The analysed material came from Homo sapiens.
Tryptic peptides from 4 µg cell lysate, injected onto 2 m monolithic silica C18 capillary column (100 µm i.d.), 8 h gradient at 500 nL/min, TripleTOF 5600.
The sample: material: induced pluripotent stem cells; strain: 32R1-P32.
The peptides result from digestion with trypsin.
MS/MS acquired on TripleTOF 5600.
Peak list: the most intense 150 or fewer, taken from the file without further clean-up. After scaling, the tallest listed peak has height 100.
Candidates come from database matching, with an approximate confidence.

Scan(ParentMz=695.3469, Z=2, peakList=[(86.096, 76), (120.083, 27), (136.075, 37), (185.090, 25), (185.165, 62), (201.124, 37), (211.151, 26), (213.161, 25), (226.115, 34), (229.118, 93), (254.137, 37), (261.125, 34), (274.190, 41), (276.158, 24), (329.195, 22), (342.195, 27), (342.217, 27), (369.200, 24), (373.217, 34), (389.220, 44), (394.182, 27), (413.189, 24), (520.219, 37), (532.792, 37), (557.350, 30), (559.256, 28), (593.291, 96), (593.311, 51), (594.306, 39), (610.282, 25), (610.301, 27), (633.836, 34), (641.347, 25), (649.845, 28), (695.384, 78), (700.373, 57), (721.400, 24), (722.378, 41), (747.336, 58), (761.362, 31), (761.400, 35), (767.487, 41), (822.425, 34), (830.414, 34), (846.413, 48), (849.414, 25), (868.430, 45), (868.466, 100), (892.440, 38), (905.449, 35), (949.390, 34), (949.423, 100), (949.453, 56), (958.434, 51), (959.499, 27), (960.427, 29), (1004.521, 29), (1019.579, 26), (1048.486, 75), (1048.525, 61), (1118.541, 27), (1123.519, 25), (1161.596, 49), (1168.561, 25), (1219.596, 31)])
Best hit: VEIVGMLQEDEK - very high, 99%
Mass error: -4.7 ppm
Intensity explained: 21%
Bonds covered: 6 of 11
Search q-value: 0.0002
Protein: Serine/threonine-protein phosphatase 4 regulatory subunit 3A (PPP4R3A, Q6IN85)
Location: 298-309
Protein's organism: Homo sapiens
Stretches of unproven order: V1-E2, G5-M6, L7-Q8, E9-D10, E11-K12
Fragment ions:
86.10: imm(L/I)
201.12: a2
229.12: b2
276.16: y2
342.20: b3
520.22: y4
761.36: y6
949.42: y8
1048.49: y9
1161.60: y10